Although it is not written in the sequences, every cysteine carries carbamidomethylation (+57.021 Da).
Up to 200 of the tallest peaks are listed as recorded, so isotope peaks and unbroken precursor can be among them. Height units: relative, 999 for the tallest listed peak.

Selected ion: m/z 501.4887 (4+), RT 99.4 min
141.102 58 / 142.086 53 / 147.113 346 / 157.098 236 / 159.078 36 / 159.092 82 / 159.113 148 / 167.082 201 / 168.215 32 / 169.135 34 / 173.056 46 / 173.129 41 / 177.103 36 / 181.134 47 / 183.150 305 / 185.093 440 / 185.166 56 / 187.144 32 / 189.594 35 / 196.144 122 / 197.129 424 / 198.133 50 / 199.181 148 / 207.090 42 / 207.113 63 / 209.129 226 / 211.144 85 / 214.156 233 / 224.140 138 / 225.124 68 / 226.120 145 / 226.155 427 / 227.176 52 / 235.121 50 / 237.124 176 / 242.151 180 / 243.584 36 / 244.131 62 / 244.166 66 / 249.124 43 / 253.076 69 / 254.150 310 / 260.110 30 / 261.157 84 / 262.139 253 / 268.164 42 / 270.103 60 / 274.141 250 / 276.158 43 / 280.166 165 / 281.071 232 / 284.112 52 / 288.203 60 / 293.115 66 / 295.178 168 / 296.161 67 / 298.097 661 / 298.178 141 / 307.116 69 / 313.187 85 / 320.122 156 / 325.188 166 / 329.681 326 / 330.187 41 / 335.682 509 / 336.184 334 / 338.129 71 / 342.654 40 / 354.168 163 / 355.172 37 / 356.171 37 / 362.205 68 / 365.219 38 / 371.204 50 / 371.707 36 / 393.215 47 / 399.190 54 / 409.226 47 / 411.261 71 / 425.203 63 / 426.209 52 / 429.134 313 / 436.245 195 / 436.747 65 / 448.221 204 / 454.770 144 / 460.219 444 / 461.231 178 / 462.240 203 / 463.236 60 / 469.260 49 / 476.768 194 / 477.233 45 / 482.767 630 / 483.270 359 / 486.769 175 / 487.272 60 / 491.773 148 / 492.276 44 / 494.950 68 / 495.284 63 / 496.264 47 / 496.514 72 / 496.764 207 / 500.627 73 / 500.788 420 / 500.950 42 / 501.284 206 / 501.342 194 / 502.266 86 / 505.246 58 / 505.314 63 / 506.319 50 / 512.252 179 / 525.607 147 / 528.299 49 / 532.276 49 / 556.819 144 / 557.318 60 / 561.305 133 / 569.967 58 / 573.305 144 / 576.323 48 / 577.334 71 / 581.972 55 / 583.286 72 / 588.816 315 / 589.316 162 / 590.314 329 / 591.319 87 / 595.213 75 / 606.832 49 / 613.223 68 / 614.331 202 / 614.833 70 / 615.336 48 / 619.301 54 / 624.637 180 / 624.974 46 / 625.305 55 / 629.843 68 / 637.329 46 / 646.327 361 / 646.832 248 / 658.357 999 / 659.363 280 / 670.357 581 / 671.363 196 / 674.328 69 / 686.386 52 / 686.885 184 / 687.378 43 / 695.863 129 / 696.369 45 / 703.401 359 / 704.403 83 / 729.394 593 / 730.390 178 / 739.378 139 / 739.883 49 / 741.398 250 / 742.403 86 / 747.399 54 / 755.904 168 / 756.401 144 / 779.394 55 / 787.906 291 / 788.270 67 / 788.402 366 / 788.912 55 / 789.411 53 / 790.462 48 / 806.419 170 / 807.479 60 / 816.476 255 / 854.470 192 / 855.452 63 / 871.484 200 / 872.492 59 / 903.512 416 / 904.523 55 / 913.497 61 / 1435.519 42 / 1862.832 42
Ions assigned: 147.11 (y1) | 261.16 (y2) | 505.25 (y4) | 871.48 (y7) | 436.25 (y7²⁺) | 486.77 (y8²⁺) | 588.82 (y10²⁺) | 646.33 (y11²⁺) | 695.86 (y12²⁺) | 739.38 (y13²⁺) | 787.91 (y14²⁺) | 525.61 (y14³⁺) | 624.64 (y16³⁺) | 429.13 (b3) | 613.22 (b5) | 307.12 (b5²⁺) | 244.13 (y2-NH3) | 454.77 (y8-CH4SO²⁺) | 556.82 (y10-CH4SO²⁺) | 614.33 (y11-CH4SO²⁺) | 637.33 (y11-H2O²⁺) | 755.90 (y14-CH4SO²⁺) | 779.39 (y14-NH3²⁺) | 595.21 (b5-H2O) | 436.75 (y7²⁺+i) | 487.27 (y8²⁺+i) | 557.32 (y10-CH4SO²⁺+i) | 589.32 (y10²⁺+i) | 614.83 (y11-CH4SO²⁺+i) | 615.34 (y11-CH4SO²⁺+2i) | 624.97 (y16³⁺+i) | 625.31 (y16³⁺+2i) | 646.83 (y11²⁺+i) | 696.37 (y12²⁺+i) | 739.88 (y13²⁺+i) | 756.40 (y14-CH4SO²⁺+i) | 788.40 (y14²⁺+i) | 872.49 (y7+i)
Peptide call: MCHPSVDGFTPRLPM(ox)NK (0.99)
Modifications: oxidation on M15
Mass error: +1.7 ppm
Matched intensity: 21%
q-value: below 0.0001
Protein match: Carbamoyl-phosphate synthase [ammonia], mitochondrial (Cps1, Q8C196)
Protein positions: 815-831
Organism: Mus musculus

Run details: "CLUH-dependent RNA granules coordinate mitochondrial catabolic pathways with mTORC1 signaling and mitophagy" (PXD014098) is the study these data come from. The sample derives from Mus musculus. The sample: material: primary hepatocytes; genotype: liver-specific Cluh knockout. Protease used: trypsin. Instrument: Q Exactive, HCD.